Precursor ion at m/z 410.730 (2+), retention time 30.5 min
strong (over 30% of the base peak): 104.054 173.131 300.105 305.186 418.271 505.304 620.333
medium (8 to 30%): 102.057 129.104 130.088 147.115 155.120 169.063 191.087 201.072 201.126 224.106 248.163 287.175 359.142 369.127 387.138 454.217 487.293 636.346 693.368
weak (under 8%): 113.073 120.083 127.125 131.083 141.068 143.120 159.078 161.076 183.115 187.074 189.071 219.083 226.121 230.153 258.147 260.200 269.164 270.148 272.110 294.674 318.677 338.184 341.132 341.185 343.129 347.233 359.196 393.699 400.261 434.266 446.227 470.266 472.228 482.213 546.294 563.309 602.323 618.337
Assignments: 173.131 a2, 620.333 y6, 147.115 y1, 129.104 y1-H2O, 130.088 y1-NH3, 201.126 b2, 102.057 immonium E, 434.266 y4, 230.153 a3, 258.147 b3, 260.200 y2, 563.309 y5, 347.233 y3, 602.323 y6-H2O, 183.115 b2-H2O
Possible peptides:
1. SLGESSLK (99%)
Modified residues: none | Formula: C34H61N9O14 | Monoisotopic mass: 819.4338 Da | Intensity explained: 26% | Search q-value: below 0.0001 | Residues whose order the peaks leave open: S1-L2

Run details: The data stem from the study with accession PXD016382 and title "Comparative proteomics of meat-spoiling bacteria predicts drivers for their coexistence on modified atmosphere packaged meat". Conditions of this sample: material: bacterial cells; medium: meat simulation medium; time: exponential growth phase. Enzymatic digestion was performed using trypsin. The fragmentation method was HCD, and the measurements were made on Q Exactive HF-X.